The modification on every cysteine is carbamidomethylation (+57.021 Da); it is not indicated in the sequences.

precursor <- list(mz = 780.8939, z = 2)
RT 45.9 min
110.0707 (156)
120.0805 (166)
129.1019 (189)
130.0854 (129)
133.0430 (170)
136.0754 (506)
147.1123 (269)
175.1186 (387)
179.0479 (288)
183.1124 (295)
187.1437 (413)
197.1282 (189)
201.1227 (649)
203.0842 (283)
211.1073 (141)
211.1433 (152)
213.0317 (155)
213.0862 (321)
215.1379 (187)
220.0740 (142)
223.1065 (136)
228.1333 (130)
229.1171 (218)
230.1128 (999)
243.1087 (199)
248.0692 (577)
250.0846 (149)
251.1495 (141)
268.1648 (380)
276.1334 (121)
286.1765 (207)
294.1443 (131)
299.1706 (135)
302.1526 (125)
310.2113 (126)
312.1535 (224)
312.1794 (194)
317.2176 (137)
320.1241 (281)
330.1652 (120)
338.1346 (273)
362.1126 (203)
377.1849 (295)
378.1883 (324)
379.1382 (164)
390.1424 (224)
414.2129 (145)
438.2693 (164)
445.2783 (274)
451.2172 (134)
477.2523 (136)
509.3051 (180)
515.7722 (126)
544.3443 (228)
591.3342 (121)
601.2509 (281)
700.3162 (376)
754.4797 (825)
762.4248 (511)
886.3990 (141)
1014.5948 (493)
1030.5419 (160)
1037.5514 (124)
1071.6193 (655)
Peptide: SCNQGPYPLVQAVK
Probability correct: 0.99
Elemental formula: C68H109N19O21S
Calculated mass: 1559.7766 Da
Mass error: -2.2 ppm
Protein match: Chitinase-3-like protein 2 (CHI3L2, Q15782)
Neutral mass: 1559.773 Da
Residues whose order the peaks leave open: S1-C2, P6-Y7, P8-L9, A12-V13
Assigned peaks:
y1: 147.1123
y3: 317.2176
y4: 445.2783
y5: 544.3443
y7: 754.4797
y9: 1014.5948
y10: 1071.6193
b2: 248.0692
b3: 362.1126
y1-H2O: 129.1019
y1-NH3: 130.0854
a2: 220.0740
VQA internal: 299.1706
PLV internal: 310.2113
PLVQ internal: 438.2693
PLVQA internal: 509.3051
Imm-C(cam): 133.0430
Imm-Y: 136.0754

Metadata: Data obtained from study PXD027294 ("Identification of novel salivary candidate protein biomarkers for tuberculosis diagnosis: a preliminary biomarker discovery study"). In terms of species, the sample is from Homo sapiens. Salivary proteins methanol/chloroform precipitated, FASP trypsin digestion, C18 desalting; nanoLC C18 (60 min 6-40% acetonitrile gradient) on Q Exactive Orbitrap, top-10 data-dependent acquisition, positive mode. Sample conditions: material: saliva. Proteolytic enzyme: trypsin. Peptides were fragmented with HCD and the spectra were recorded on Q Exactive.